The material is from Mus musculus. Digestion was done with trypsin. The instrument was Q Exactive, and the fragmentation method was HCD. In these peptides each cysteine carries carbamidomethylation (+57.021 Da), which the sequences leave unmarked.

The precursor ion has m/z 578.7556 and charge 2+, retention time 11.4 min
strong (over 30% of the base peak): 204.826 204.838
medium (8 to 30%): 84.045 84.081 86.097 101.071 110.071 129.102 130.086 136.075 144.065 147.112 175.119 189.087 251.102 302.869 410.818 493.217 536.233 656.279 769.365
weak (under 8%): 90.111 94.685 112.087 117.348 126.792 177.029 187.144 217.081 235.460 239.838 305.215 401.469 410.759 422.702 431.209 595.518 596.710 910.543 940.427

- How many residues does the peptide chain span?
  10 residues.

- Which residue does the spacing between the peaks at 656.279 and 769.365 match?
  That is a gap of 113.086, so it matches leucine or isoleucine (L/I) (residue mass 113.084).

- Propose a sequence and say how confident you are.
  DTGNLYCTGR
Confidence: very strong

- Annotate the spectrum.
  - 175.119: y1
- 493.217: y4
- 656.279: y5
- 769.365: y6
- 940.427: y8
- 217.081: b2
- 189.087: a2
- 86.097: imm. L/I
- 112.087: imm. R-NH3
- 136.075: imm. Y